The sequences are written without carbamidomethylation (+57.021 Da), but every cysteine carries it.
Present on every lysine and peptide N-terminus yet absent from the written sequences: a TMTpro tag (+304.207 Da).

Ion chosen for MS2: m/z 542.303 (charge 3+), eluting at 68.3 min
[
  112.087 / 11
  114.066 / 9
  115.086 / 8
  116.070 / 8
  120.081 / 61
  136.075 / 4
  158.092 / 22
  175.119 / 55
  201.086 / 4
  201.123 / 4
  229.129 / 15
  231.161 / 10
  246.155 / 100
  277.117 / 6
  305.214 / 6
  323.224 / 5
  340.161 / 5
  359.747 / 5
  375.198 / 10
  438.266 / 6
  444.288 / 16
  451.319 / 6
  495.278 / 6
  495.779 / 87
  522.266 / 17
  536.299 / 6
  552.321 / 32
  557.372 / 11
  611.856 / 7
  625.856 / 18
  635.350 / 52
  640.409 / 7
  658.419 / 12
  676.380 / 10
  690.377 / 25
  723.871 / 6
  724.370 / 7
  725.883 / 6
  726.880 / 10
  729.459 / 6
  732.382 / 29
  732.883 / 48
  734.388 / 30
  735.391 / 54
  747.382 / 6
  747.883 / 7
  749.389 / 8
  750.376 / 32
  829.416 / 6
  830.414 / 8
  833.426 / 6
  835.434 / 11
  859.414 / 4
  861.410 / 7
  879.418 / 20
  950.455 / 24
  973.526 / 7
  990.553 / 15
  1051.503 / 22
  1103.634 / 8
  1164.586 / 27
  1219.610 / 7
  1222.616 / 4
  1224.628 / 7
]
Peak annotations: y2 246.155, b6(2+) 495.779, Imm-F 120.081, y1 175.119, y5 635.350, b7(2+) 552.321, y6 750.376, y10 1164.586, b9(2+) 690.377, y8 950.455, y1-NH3 158.092, y9 1051.503, y7 879.418, b8(2+) 625.856, y4 522.266, b6 990.553, y2-NH3 229.129, b3-NH3 658.419, b2-NH3 557.372, Imm-R-NH3 112.087, b1(2+) 231.161, y3 375.198, b7 1103.634, y7-H2O 861.410, b6-NH3 973.526, whole tag 305.214, precursor-H2O(3+) 536.299, b4-NH3 729.459, int. FE 277.117, b5(2+) 438.266, int. AE 201.086
Candidate: RLTAEDLFEAR
Chance of being right: 99%
Other contenders: none found
Formula: C65[13C]7H118N18[15N]2O22 | Bond coverage: 10 of 10 | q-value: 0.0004 | Source protein: Plectin (PLEC, Q15149) | Position in protein: 3783-3793 | Precursor neutral mass: 1623.887 Da | Order taken from the database: none

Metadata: Source species: Homo sapiens. The peptides result from digestion with trypsin. Acquisition: HCD on Orbitrap Exploris 480.